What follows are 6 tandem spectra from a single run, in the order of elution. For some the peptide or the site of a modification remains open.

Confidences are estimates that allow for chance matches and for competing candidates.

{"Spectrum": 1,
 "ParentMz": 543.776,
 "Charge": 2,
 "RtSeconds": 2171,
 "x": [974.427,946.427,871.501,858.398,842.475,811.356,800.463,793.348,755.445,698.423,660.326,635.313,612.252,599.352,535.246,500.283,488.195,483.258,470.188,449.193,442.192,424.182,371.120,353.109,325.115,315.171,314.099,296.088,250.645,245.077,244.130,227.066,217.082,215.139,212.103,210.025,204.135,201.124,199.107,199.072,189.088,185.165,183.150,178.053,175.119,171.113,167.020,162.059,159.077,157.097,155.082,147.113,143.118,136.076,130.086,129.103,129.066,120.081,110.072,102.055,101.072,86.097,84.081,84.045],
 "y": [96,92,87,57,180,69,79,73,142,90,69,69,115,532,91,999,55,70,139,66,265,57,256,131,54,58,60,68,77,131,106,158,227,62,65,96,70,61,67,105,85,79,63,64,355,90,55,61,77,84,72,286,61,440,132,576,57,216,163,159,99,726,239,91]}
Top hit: EDSGVVPVER
Confidence in the match: high
Not ruled out: none
Modified residues: none | Explained intensity: 39%
Annotated peaks: immonium E-H2O (84.045), a(1) (102.055), y(1) (175.119), a(2) (217.082), b(2)-H2O (227.066), int(SGV) (244.130), b(2) (245.077), b(3)-H2O (314.099), b(4)-H2O (371.120), b(5)-H2O (470.188), y(4)-NH3 (483.258), b(5) (488.195), y(4) (500.283), y(5) (599.352), y(6) (698.423), y(7) (755.445), y(8) (842.475)

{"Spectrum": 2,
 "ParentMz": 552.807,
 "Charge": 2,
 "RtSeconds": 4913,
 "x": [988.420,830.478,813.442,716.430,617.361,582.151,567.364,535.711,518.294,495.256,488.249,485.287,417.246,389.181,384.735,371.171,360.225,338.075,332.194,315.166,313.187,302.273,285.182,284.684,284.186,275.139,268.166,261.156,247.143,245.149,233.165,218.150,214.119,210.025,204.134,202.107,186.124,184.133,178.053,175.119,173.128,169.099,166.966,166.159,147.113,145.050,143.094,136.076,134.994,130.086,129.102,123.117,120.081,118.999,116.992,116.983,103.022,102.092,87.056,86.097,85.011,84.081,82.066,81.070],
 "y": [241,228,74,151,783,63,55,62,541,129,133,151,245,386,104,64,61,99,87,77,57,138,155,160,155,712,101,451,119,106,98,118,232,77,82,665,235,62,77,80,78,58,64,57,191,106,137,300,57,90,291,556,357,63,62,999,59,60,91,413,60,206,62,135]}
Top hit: (fo)-FVNVVTGVGGK
Confidence in the match: fairly high
Not ruled out: none
Modified residues: formylation on the N-terminus | Explained intensity: 48%
Annotated peaks: immonium K-NH3 (84.081), immonium N (87.056), immonium F (120.081), y(1)-H2O (129.102), y(1)-NH3 (130.086), y(1) (147.113), y(2)-H2O (186.124), y(2) (204.134), int(GVG) (214.119), a(2) (247.143), y(3) (261.156), b(2) (275.139), int(VNV) (313.187), int(TGVG) (315.166), y(4) (360.225), b(3)-H2O (371.171), b(3) (389.181), y(5) (417.246), b(4) (488.249), y(6) (518.294), y(7) (617.361), y(8) (716.430), y(9)-NH3 (813.442), y(9) (830.478)

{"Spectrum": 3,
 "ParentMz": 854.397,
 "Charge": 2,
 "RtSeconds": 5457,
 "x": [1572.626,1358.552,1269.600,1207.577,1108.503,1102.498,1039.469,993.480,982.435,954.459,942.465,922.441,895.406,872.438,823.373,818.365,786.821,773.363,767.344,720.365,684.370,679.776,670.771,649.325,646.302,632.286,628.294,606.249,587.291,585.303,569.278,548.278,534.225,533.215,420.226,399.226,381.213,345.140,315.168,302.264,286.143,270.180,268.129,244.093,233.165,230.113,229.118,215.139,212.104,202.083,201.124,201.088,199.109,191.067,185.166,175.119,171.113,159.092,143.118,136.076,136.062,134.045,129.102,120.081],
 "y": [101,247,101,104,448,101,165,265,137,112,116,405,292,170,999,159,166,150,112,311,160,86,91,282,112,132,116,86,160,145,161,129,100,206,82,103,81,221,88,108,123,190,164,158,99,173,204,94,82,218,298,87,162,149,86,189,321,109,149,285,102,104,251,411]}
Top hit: GMPTSLWVSTTQDLGD
Confidence in the match: medium
Not ruled out: none
Annotated peaks: y(1) (134.045), immonium W (159.092), y(2) (191.067), y(3)-H2O (286.143), b(6)-H2O (569.278), b(6) (587.291), b(7) (773.363), y(8)-H2O (818.365), b(8) (872.438)

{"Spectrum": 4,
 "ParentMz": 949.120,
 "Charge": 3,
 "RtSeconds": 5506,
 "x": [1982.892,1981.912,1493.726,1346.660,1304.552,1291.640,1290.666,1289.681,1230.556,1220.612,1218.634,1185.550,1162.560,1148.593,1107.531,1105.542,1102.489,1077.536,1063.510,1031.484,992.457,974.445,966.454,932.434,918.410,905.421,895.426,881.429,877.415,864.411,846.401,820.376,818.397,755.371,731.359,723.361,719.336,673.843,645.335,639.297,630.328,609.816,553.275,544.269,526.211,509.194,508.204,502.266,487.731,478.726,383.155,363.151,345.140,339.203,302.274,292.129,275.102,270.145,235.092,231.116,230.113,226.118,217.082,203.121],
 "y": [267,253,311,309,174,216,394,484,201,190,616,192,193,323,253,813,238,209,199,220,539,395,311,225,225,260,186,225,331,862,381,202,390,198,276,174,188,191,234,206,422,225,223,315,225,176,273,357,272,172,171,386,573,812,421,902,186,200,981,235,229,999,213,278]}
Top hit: GGM(ox)RPFGVSSILAGFSQDGTPQIYQTD
Confidence in the match: high
Not ruled out: none
Modified residues: oxidation on M3 | Explained intensity: 63%
Annotated peaks: y(2)-H2O (217.082), int(PQ) (226.118), int(QT) (230.113), y(2) (235.092), int(YQ) (292.129), int(PQI) (339.203), y(3)-H2O (345.140), y(3) (363.151), b(10)-H2O 2+ (487.731), int(PQIY) (502.266), y(4)-H2O (508.204), y(4)-NH3 (509.194), y(4) (526.211), b(11)-H2O 2+ (544.269), b(11) 2+ (553.275), b(12) 2+ (609.816), y(5) (639.297), b(13) 2+ (645.335), b(14) 2+ (673.843), b(7) (719.336), b(8) (818.397), y(7)-H2O (846.401), y(7) (864.411), b(9) (905.421), b(19)-NH3 2+ (932.434), b(10)-H2O (974.445), b(10) (992.457), b(21)-NH3 2+ (1031.484), b(11) (1105.542), b(12) (1218.634), b(13) (1289.681), b(20) (1981.912)

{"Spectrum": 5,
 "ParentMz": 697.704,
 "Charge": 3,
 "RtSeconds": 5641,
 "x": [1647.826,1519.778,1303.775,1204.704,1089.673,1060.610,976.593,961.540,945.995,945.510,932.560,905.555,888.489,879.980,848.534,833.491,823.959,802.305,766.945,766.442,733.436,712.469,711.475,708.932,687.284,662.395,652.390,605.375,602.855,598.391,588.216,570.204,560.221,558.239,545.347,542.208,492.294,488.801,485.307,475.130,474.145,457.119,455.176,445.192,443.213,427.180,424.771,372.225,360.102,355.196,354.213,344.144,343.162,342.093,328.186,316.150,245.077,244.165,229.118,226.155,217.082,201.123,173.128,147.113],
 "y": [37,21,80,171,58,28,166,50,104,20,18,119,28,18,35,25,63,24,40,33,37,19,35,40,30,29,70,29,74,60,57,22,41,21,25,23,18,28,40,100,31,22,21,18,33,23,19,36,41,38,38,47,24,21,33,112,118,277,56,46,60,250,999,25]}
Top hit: SLDEN(deam)DLVDIAGHILLQPK
Confidence in the match: high
Not ruled out: none
Modified residues: deamidation on N5 | Explained intensity: 85%
Annotated peaks: y(1) (147.113), a(2) (173.128), b(2) (201.123), int(DE-CO) (217.082), y(2)-H2O (226.155), int(LD) (229.118), y(2) (244.165), int(DE) (245.077), b(3) (316.150), int(DLV) (328.186), int(DEN(deam)-H2O) (342.093), int(N(deam)DL) (344.144), y(3)-H2O (354.213), y(3)-NH3 (355.196), int(DEN(deam)) (360.102), y(3) (372.225), y(7) 2+ (424.771), b(4)-H2O (427.180), int(N(deam)DLV) (443.213), b(4) (445.192), int(DEN(deam)D) (475.130), y(4) (485.307), y(9) 2+ (488.801), b(5)-H2O (542.208), y(10) 2+ (545.347), b(5) (560.221), y(5) (598.391), y(11) 2+ (602.855), y(12) 2+ (652.390), y(13) 2+ (708.932), y(6) (711.475), y(14) 2+ (766.442), y(14) 2+ isotope (766.945), y(15) 2+ (823.959), y(7) (848.534), y(8) (905.555), y(17) 2+ (945.995), y(9) (976.593), y(10) (1089.673), y(11) (1204.704), y(12) (1303.775)

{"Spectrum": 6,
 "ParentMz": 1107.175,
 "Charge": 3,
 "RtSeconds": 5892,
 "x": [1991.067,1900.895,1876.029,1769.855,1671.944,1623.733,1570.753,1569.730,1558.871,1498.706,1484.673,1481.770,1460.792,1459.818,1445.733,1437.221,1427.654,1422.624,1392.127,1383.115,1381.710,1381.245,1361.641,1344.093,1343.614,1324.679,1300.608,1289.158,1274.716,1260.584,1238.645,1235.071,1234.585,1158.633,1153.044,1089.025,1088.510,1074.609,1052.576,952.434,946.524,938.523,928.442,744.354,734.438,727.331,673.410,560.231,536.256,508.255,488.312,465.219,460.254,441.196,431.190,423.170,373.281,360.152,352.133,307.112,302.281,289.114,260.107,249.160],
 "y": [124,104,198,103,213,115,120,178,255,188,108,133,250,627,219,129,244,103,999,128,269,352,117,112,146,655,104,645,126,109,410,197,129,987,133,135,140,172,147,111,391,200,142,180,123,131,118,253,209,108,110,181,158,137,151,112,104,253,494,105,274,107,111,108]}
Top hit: GMYLAPSMYEAGFMSLAHTEEDVDATIAAAR via the M+1 peak
Confidence in the match: fairly high
Not ruled out: none
Modified residues: none | Explained intensity: 28%
Annotated peaks: b(3) (352.133), int(GFMS) (423.170), b(4) (465.219), a(5) (508.255), b(5) (536.256), y(7) (673.410), y(21) 2+ (1088.510), y(22) 2+ (1153.044), y(23) 2+ (1234.585), y(12) (1260.584), y(25) 2+ (1343.614), y(13) (1361.641), y(26)-H2O 2+ (1383.115), y(26) 2+ (1392.127), y(27) 2+ (1427.654), y(14) (1498.706), y(15) (1569.730), y(17) (1769.855), y(18) (1900.895)

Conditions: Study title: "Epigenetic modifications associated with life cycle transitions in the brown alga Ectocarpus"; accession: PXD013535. Species of origin: Ectocarpus siliculosus. Sample details: strain: Ec32; material: histones from isolated nuclei; extract: acid-extracted histones, SDS-PAGE gel band, protease digest. Proteolysis was carried out with trypsin. Spectra were recorded on Q Exactive HF-X using HCD fragmentation.